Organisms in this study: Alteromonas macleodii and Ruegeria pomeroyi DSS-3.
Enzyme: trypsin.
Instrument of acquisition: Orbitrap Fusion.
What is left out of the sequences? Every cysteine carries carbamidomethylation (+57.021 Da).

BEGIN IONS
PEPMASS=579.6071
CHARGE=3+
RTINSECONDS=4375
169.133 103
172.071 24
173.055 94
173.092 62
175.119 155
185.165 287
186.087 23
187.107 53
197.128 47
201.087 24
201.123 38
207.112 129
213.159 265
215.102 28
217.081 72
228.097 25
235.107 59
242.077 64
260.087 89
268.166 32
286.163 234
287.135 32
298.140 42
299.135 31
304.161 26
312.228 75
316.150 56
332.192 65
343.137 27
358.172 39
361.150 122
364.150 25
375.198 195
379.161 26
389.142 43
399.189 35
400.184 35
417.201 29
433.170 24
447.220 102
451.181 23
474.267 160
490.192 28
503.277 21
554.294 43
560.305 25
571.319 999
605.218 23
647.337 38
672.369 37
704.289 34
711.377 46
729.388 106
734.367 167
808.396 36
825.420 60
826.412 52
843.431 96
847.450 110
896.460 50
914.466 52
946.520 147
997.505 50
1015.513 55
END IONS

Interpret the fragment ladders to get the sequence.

The precursor is at m/z 579.6071, its charge is 3+, and its neutral mass is 1735.799 Da.

Take water plus a proton (19.018) as the start and read the y series from the C-terminus:
y1 175.119: +156.101 = R
y2 304.161: +129.042 = E
y3 375.198: +71.037 = A
y4 474.267: +99.069 = V
y5 571.319: +97.052 = P
y6 672.369: +101.050 = T
y7 729.388: +57.019 = G
y8 843.431: +114.043 = N
y9 914.466: +71.035 = A
y10 1015.513: +101.047 = T
End of the y ladder to MH+: 721.29 = an unassigned stretch

The b-ion series, read from the N-terminus, with a start of 1.007 (one proton):
b2 173.055: +172.048 = possibly D + G (order not shown)
b3 260.087: +87.032 = S

Across the two ladders, b 260.087 to the complement of y 1015.513: 462.21 = an unassigned stretch

Combined: <172.048>S<462.21>TANGTPVAER. These steps give only the mass of each gap.

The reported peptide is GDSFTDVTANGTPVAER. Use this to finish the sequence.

- GD: calculated 172.048, observed 172.048
- FTDV: calculated 462.211, observed 462.21
Calculated mass 1735.801 Da; observed 1735.799 Da.

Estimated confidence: very high
Identified fragments: 169.133 = internal-PV-CO, 172.071 = internal-NG, 173.055 = b2, 173.092 = internal-TA, 175.119 = y1, 186.087 = internal-AN, 187.107 = internal-DV-CO, 197.128 = internal-PV, 201.087 = internal-AE, 201.123 = internal-VT, 207.112 = internal-SF-CO, 215.102 = internal-DV, 217.081 = internal-TD, 235.107 = internal-SF, 242.077 = b3-H2O, 260.087 = b3, 268.166 = internal-PVA, 286.163 = y5++, 287.135 = y2-NH3, 298.140 = internal-TDV-H2O, 304.161 = y2, 316.150 = internal-TDV, 358.172 = y3-NH3, 364.150 = internal-FTD, 375.198 = y3, 389.142 = b4-H2O, 417.201 = internal-TDVT, 451.181 = internal-DSFT, 474.267 = y4, 490.192 = b5-H2O, 554.294 = y5-NH3, 571.319 = y5, 605.218 = b6-H2O, 672.369 = y6, 704.289 = b7-H2O, 711.377 = y7-H2O, 729.388 = y7, 825.420 = y8-H2O, 826.412 = y8-NH3, 843.431 = y8, 896.460 = y9-H2O, 914.466 = y9, 997.505 = y10-H2O, 1015.513 = y10